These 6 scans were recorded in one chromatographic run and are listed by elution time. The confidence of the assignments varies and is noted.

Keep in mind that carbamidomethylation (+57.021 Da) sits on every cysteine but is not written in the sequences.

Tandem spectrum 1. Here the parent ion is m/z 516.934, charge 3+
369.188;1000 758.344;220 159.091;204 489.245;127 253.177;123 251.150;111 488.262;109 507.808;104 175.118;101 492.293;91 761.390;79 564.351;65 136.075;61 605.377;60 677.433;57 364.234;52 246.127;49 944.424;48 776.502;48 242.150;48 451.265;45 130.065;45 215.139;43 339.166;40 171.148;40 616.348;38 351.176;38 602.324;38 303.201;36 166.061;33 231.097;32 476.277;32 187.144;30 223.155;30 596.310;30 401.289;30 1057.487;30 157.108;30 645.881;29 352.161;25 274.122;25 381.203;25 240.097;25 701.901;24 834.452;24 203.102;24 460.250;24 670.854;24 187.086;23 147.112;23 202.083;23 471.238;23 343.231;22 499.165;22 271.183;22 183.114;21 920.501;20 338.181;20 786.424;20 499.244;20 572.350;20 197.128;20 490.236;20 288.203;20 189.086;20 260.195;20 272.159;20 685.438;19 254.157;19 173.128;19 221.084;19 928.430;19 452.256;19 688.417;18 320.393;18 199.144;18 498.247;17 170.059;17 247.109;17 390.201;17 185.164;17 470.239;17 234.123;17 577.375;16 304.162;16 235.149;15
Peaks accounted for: 175.118 is y1; 304.162 is y2; 489.245 is y4; 758.344 is y7; 944.424 is y8; 251.150 is b2; 364.234 is b3; 492.293 is b4; 605.377 is b5; 157.108 is y1-H2O; 223.155 is a2; 159.091 is imm(W)
Top candidate: IHLQLWD[Dehydrated]TAGQER - 50%; or IHLQLWDT[Dehydrated]AGQER - 35%
The peaks do not settle the modification site.
Protein: Ras-related protein Rab-27A (RAB27A, P51159) | Location: 68-80

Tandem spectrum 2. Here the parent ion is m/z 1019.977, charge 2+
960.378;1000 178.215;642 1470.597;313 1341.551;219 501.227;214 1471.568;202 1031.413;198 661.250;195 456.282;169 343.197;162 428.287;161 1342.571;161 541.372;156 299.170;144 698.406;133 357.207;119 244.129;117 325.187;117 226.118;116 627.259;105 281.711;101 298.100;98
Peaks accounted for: 501.227 is y4; 661.250 is y5; 960.378 is y7; 1031.413 is y8; 1341.551 is y10; 1470.597 is y11; 244.129 is b2; 343.197 is b3; 456.282 is b4; 698.406 is b6; 226.118 is b2-H2O; 325.187 is b3-H2O; 428.287 is a4
Top candidate: KDVLIEFYAPW[Oxidation]CGHCK - 55%; or KDVLIEFYAP[Oxidation]WCGHCK - 20%
The peaks do not settle the modification site.

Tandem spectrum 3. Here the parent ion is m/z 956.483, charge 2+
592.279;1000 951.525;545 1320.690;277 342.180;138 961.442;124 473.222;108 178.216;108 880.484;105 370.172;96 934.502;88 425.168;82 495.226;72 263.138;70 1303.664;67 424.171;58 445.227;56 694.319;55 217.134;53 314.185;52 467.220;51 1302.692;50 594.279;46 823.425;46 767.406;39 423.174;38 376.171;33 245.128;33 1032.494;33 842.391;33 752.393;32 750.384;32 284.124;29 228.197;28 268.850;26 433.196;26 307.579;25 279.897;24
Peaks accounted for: 495.226 is y4; 592.279 is y5; 961.442 is y9; 767.406 is b7; 880.484 is b8; 951.525 is b9; 1320.690 is b13; 750.384 is b7-NH3; 934.502 is b9-NH3; 1303.664 is b13-NH3; 217.134 is internal PF-CO; 245.128 is internal PF; 284.124 is internal PAD; 342.180 is internal PPF; 370.172 is internal PGTN; 376.171 is internal PFM; 473.222 is internal PPFM
Top candidate: KPADLQNLAPGTNPPFMT - 90%
PTMs: none | Bond coverage: 5 of 17 | Protein: Chloride intracellular channel protein 6 (CLIC6, Q96NY7) | Location: 514-531

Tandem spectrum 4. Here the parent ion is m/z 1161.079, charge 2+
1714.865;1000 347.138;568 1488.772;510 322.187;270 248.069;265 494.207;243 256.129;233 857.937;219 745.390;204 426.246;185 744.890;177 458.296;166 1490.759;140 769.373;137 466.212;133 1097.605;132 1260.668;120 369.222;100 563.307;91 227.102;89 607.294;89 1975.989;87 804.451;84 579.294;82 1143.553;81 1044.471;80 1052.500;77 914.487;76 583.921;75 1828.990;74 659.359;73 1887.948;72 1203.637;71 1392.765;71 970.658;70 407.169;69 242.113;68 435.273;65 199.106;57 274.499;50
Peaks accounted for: 369.222 is y3; 426.246 is y4; 563.307 is y5; 804.451 is y7; 1260.668 is y12; 1488.772 is y14; 744.890 is y14^2; 1714.865 is y16; 857.937 is y16^2; 914.487 is y17^2; 248.069 is b2; 347.138 is b3; 494.207 is b4; 607.294 is b5; 659.359 is y6-NH3; 466.212 is a4; 579.294 is a5; 199.106 is internal PE-CO; 227.102 is internal PE; 745.390 is y14^2 M+1
Top candidate: SCVFLPEPMGTANIQLHGPPR - 99%
PTMs: only the fixed ones | Bond coverage: 10 of 20 | Protein: Basigin (BSG, P35613) | Location: 202-222

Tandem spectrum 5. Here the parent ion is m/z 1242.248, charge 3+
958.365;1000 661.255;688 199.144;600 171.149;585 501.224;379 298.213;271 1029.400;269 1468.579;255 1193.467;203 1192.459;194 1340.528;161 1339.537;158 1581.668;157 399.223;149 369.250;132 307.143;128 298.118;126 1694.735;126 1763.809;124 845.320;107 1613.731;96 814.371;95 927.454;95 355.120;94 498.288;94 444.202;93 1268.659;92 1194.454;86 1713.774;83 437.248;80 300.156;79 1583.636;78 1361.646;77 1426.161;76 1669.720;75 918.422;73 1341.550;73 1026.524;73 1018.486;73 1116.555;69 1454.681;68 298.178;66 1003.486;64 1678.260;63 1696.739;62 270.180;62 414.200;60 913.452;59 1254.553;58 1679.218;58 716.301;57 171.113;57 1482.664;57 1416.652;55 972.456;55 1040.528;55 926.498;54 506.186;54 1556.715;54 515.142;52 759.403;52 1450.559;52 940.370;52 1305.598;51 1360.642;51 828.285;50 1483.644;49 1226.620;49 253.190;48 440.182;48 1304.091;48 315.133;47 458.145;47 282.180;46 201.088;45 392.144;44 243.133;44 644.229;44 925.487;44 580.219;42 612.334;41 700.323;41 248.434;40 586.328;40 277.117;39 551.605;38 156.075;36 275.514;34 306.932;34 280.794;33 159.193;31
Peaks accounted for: 307.143 is y2; 444.202 is y3; 501.224 is y4; 661.255 is y5; 1341.550 is y10; 1361.646 is y22^2; 1426.161 is y23^2; 1763.809 is y29^2; 199.144 is b2; 298.213 is b3; 369.250 is b4; 498.288 is b5; 612.334 is b6; 759.403 is b7; 1116.555 is b10; 644.229 is y5-NH3; 171.149 is a2; 270.180 is internal VVA; 300.156 is internal VAE; 315.133 is internal AEN; 355.120 is internal CGH; 392.144 is internal FDE; 399.223 is internal VVAE; 414.200 is internal VAEN; 440.182 is internal EFY; 506.186 is internal ENFD
Top candidate: VVVAENFDEIVNNENKDVLIEFYAPW[Oxidation]CGHCK - 55%; or VVVAENFDEIVNNENKDVLIEFYAP[Oxidation]WCGHCK - 15%
The peaks do not settle the modification site.

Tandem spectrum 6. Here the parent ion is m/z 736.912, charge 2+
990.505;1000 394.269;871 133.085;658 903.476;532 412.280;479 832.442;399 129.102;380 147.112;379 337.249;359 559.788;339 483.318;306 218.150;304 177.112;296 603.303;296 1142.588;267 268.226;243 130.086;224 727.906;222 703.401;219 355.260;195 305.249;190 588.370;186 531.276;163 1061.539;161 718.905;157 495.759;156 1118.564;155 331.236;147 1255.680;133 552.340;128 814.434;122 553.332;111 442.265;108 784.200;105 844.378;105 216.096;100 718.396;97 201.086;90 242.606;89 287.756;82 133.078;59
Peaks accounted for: 147.112 is y1; 218.150 is y2; 331.236 is y3; 588.370 is y5; 703.401 is y6; 832.442 is y7; 903.476 is y8; 990.505 is y9; 495.759 is y9^2; 1061.539 is y10; 531.276 is y10^2; 1118.564 is y11; 559.788 is y11^2; 603.303 is y12^2; 268.226 is b1; 355.260 is b2; 412.280 is b3; 483.318 is b4; 1142.588 is b10; 1255.680 is b11; 129.102 is y1-H2O; 130.086 is y1-NH3; 442.265 is y4-H2O; 814.434 is y7-H2O; 337.249 is b2-H2O; 394.269 is b3-H2O; 552.340 is b5-H2O; 727.906 is precursor-H2O^2; 201.086 is internal AE; 216.096 is internal SGA
Top candidate: [Myristoyl]-GSGASAEDKELAK - 90%
PTMs: myristoylation on the N-terminus | Bond coverage: 11 of 12 | Protein: Guanine nucleotide-binding protein G(t) subunit alpha-2 (GNAT2, P19087) | Location: 2-14

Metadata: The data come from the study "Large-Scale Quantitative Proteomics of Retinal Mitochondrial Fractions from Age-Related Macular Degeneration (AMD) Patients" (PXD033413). The sample is from Homo sapiens. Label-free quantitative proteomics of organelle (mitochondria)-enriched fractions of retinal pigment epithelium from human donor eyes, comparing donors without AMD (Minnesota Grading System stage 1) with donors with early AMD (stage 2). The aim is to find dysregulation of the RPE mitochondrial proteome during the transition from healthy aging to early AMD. Sample details: material: retinal pigment epithelium, organelle-enriched fraction; clinical group: early AMD (Minnesota Grading System stage 2). Proteins were digested with trypsin. Analysis was carried out on Orbitrap Fusion Lumos.